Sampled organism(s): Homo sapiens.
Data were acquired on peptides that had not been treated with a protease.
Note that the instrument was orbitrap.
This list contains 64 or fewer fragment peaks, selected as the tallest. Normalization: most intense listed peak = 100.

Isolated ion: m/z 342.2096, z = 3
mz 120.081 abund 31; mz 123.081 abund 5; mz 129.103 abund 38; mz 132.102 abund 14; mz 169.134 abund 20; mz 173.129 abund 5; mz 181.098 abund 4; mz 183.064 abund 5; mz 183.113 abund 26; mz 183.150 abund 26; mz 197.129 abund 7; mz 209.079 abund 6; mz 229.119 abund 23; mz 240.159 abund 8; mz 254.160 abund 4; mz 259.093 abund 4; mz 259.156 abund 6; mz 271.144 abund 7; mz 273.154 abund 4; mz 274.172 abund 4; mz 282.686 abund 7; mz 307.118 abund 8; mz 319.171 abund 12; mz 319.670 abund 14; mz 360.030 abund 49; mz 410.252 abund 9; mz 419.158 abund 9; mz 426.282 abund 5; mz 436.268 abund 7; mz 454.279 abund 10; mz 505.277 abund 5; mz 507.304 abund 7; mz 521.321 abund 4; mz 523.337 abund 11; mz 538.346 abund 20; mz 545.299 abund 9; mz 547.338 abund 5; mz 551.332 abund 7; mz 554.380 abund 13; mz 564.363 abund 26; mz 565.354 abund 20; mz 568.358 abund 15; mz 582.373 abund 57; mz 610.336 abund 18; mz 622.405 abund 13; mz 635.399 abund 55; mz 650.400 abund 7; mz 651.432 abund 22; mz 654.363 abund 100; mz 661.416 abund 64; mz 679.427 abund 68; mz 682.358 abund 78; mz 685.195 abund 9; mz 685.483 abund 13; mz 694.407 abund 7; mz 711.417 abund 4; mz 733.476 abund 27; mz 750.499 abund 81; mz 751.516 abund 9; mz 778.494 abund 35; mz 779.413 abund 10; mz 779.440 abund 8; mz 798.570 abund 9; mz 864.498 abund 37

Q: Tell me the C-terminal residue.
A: Valine, symbol V.

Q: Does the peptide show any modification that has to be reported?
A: Modifications to report: none.

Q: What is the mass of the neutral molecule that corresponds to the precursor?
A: The expression (m/z − 1.00728) × 3 evaluates to 1023.607 Da.

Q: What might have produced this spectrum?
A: KPRVTPVEV - 95%

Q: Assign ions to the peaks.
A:
y2-H2O	229.119
b5-H2O++	282.686
b8++	454.279
internal PRVTP	551.332
a5	554.380
b5-H2O	564.363
b5-NH3	565.354
b5	582.373
internal PRVTPV	650.400
a6	651.432
b6-H2O	661.416
b6	679.427
a7	750.499
b7	778.494

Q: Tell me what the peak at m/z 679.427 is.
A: m/z 679.427 is assigned as b6, that is, the first 6 residues (KPRVTP), charge 1+.

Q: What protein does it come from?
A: RNA polymerase II-associated factor 1 homolog (PAF1, Q8N7H5), residues 196 to 204.